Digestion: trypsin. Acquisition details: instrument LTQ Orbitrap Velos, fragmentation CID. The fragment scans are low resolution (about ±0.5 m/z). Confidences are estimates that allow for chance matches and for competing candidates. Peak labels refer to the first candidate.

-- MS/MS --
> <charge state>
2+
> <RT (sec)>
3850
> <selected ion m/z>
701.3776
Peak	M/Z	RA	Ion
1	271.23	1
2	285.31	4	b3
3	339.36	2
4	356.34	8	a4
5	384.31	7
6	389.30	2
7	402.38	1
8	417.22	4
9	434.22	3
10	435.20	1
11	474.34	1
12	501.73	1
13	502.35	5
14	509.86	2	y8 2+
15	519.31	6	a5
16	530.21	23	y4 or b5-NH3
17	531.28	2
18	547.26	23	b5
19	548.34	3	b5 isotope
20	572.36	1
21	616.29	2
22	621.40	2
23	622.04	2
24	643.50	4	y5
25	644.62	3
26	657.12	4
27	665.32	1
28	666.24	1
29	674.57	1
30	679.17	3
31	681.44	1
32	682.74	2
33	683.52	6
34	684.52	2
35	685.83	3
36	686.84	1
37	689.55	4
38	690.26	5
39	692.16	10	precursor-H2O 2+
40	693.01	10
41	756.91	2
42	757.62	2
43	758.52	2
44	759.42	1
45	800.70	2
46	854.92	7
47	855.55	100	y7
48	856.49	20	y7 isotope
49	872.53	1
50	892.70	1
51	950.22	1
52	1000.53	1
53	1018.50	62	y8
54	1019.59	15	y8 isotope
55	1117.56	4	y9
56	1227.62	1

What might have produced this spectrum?
IGNVYPDIQNLR [0.99]

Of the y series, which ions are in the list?
y5, y7, y8 and y9.

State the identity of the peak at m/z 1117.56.
That peak, m/z 1117.56, is y9: the last 9 residues (VYPDIQNLR), charge 1+.

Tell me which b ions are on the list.
b3 and b5.

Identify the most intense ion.
The signal at m/z 855.55 is annotated y7: the last 7 residues (PDIQNLR), charge 1+.